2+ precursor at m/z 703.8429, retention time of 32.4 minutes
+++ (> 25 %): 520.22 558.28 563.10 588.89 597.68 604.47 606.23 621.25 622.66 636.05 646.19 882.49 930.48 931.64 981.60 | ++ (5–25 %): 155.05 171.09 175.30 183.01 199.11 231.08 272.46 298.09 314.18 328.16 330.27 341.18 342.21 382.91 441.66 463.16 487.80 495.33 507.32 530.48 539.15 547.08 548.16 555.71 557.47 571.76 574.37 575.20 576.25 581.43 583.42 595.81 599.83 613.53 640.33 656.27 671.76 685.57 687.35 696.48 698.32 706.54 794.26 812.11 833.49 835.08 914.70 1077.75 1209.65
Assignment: VMVM(+15.99)PSGDQGTIR - 0.99
Elemental formula: C57H99N17O20S2; Precursor error: +1.3 ppm; Explained intensity: 25%; Bond coverage: 4 of 12; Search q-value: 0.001; Observed mass: 1405.671 Da
Matched peaks: 175.30 (y1), 231.08 (b2), 330.27 (b3), 574.37 (y5 or b5), 588.89 (y11 2+), 833.49 (y8 or b8), 930.48 (y9), 931.64 (y9 M+1), 1077.75 (y10)

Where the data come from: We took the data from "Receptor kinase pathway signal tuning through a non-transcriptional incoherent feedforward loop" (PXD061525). The sample analysed here came from Arabidopsis thaliana. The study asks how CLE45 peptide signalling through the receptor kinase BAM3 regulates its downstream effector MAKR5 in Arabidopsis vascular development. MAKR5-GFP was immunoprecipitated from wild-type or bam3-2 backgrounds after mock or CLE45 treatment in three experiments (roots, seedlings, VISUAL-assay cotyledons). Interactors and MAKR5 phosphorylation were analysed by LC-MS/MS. Conditions of this sample: treatment: CLE45 peptide; material: roots; dose: 20 nM; time: 3 h treatment; extract: anti-GFP immunoprecipitate, gel lane 15-250 kDa. Digestion was done with trypsin. The mass spectrometer was Orbitrap Fusion. The fragment scans are low resolution (about ±0.5 m/z).